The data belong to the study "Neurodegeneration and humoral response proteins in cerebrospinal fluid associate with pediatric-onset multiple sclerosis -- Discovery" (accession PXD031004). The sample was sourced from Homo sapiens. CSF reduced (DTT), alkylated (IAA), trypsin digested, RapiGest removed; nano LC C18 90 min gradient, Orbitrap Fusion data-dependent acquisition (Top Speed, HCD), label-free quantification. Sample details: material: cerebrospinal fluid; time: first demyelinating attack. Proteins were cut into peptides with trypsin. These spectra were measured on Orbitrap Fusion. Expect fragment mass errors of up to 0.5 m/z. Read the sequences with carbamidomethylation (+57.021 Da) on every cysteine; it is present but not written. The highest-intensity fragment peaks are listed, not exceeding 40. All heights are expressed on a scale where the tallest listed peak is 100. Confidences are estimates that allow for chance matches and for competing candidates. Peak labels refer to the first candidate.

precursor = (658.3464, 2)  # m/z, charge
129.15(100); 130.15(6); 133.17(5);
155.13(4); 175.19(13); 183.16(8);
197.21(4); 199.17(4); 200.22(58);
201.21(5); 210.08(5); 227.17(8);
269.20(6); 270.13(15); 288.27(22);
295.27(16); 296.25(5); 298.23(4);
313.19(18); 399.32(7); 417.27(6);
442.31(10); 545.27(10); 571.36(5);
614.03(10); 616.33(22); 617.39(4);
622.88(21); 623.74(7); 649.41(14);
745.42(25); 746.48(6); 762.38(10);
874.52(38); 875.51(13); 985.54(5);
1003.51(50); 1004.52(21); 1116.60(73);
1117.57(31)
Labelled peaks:
288.27,y2
270.13,y2-H2O
649.41,precursor-H2O++
175.19,y1
183.16,b2-H2O
399.32,y3-H2O
417.27,y3
571.36,b10++
Possible peptides:
- EAQAKIEEEIR	0.75
Neutral mass: 1314.678 Da